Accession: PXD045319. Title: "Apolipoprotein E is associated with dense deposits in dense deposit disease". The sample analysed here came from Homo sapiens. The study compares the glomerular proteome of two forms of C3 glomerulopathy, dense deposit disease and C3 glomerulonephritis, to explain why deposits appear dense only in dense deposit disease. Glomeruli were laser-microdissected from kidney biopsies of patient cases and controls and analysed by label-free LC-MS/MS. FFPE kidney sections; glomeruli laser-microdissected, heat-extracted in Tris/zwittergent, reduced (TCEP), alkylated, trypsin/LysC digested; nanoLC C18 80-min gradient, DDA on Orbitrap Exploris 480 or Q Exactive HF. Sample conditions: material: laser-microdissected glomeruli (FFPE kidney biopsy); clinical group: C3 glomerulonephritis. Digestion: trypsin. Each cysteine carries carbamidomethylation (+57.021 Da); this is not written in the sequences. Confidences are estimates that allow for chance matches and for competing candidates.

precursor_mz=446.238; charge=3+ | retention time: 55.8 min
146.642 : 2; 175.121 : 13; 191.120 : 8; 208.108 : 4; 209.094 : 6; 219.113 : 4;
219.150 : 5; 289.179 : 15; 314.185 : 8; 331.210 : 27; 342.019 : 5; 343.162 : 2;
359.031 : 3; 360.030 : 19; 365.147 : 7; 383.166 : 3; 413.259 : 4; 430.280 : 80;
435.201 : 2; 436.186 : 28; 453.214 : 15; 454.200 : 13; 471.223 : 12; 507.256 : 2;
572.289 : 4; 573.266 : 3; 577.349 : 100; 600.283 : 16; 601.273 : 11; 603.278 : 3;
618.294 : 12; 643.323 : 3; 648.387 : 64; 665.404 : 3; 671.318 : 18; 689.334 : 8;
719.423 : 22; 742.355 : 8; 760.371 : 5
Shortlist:
* QPSSAFAAFVK[Formyl]R (prob. 0.90)
PTMs: formylation on K11
Molecular formula: C61H93N17O17
Monoisotopic mass: 1335.6935 Da
Bonds covered: 7 of 11
Protein's organism: Homo sapiens
Neutral mass: 1335.692 Da
Interpreted peaks:
  175.12 y1+
  191.12 internal AF-CO
  208.11 b2-H2O+
  209.09 b2-NH3+
  219.11 internal AF
  289.18 y4++
  314.19 y2-NH3+
  331.21 y2+
  343.16 internal PSSA
  413.26 y3-NH3+
  430.28 y3+
  453.21 b5-H2O+
  454.20 b5-NH3+
  471.22 b5+
  577.35 y4+
  600.28 b6-H2O+
  601.27 b6-NH3+
  618.29 b6+
  648.39 y5+
  671.32 b7-H2O+
  689.33 b7+
  719.42 y6+
  742.36 b8-H2O+
  760.37 b8+